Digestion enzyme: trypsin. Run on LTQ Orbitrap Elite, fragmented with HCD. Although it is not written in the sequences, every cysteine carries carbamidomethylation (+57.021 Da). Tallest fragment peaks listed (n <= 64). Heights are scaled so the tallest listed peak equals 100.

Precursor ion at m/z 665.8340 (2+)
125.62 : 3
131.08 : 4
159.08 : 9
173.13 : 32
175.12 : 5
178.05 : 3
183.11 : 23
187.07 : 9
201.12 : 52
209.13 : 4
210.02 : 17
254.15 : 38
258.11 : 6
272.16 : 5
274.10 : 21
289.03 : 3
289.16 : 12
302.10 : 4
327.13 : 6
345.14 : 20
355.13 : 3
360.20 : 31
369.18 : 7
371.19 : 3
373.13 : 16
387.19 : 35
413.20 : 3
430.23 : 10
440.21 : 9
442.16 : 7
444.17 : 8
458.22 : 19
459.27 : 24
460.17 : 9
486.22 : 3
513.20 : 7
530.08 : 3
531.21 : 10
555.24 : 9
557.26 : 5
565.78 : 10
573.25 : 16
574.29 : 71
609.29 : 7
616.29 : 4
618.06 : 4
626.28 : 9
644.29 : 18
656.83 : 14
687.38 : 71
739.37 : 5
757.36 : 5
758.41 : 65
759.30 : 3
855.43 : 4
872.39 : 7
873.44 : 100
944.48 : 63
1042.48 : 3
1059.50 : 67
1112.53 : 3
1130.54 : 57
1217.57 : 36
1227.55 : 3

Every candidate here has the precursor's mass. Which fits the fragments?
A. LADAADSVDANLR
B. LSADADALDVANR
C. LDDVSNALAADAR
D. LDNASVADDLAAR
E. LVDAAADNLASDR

B, LSADADALDVANR.

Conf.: 99%
Explained peaks:
ion	m/z
y_1	175.12
y_2	289.16
y_3	360.20
y_4	459.27
y_5	574.29
y_6	687.38
y_7	758.41
y_8	873.44
y_9	944.48
y_10	1059.50
y_11	1130.54
y_11^2	565.78
y_12	1217.57
y_12^2	609.29
b_2	201.12
b_3	272.16
b_4	387.19
b_5	458.22
b_6	573.25
b_7	644.29
b_8	757.36
y_5-NH3	557.26
y_7-NH3^2	371.19
y_8-H2O	855.43
y_11-H2O	1112.53
b_2-H2O	183.11
b_3-H2O	254.15
b_4-H2O	369.18
b_5-H2O	440.21
b_6-H2O	555.24
b_7-H2O	626.28
b_8-H2O	739.37
a_2	173.13
a_5	430.23
a_7	616.29
prec-H2O^2	656.83
internal-SA-CO	131.08
internal-SA	159.08
internal-AD	187.07
internal-ADA	258.11
internal-SAD	274.10
internal-DAD	302.10
internal-SADA	345.14
internal-ADAD	373.13